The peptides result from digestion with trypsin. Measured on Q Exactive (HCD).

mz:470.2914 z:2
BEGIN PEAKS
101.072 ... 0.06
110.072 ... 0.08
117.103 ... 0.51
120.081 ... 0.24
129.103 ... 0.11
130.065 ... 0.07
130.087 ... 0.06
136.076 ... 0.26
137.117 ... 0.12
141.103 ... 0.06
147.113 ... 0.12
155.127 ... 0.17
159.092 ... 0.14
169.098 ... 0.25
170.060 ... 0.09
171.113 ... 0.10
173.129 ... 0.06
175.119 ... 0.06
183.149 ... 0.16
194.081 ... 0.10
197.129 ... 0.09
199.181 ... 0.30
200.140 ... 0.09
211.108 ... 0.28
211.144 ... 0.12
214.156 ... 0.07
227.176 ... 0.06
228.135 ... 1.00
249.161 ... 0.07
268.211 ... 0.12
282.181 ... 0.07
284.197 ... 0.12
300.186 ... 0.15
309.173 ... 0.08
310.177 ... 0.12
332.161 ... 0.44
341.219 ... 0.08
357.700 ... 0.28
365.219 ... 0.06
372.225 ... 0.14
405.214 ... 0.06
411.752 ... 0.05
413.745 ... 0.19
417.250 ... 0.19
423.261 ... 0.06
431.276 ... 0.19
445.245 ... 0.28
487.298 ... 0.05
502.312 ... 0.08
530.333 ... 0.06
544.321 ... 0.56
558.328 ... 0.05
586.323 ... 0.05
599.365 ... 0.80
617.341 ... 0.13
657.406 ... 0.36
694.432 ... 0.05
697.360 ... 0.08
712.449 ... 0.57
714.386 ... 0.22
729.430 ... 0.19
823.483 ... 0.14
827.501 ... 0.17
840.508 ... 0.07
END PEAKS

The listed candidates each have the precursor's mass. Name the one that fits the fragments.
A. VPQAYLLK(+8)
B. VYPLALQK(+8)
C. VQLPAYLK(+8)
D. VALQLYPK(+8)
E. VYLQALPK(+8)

Answer: C

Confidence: 99%
Labelled peaks:
| m/z | ion |
|---|---|
| 155.13 | y1 |
| 268.21 | y2 |
| 431.28 | y3 |
| 502.31 | y4 |
| 599.37 | y5 |
| 300.19 | y5(2+) |
| 712.45 | y6 |
| 840.51 | y7 |
| 228.14 | b2 |
| 341.22 | b3 |
| 137.12 | y1-H2O |
| 823.48 | y7-NH3 |
| 211.11 | b2-NH3 |
| 200.14 | a2 |
| 282.18 | int. LPA |
| 332.16 | int. PAY |
| 445.25 | int. LPAY |
| 101.07 | Imm-Q |
| 136.08 | Imm-Y |